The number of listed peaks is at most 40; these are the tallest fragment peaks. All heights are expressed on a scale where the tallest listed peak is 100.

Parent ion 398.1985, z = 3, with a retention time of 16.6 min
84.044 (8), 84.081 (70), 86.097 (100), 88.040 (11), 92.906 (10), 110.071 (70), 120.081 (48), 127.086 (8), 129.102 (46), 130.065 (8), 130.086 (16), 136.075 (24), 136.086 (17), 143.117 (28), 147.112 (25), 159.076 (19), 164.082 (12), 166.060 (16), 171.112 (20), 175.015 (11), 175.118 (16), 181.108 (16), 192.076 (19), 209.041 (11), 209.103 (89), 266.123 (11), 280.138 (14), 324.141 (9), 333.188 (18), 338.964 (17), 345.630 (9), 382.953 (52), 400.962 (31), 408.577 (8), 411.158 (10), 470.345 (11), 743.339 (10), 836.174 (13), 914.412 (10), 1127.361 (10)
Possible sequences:
1. AHAGISDAHWK (confident, 99%)
Molecular formula: C53H77N17O15
Intensity explained: 53%
Cleavages seen: 5 of 10
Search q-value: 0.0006
Species: Nitrospira moscoviensis
Order not shown by the fragments: A1-H2, G4-I5, S6-H9
Explained peaks:
86.097,imm(L/I)
209.103,b2
110.071,imm(H)
84.081,imm(K-NH3)
129.102,y1-H2O
147.112,y1
333.188,y2
181.108,a2
130.086,y1-NH3
280.138,b3
88.040,imm(D)
266.123,HAG internal
743.339,y6
411.158,SDAH internal

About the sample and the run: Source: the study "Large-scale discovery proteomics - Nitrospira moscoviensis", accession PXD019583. The specimen is from Nitrospira moscoviensis. Experimental condition: run type: fraction series; strain: M-1; genome: NZ_CP011801.1; material: cells; medium: NOB mineral salts medium with nitrite; setting: membrane bioreactor, steady state; extract: soluble protein fraction, high pH reversed-phase fractionated; fraction: high pH fraction 8. For digestion, trypsin was used. The instrument used was Q Exactive.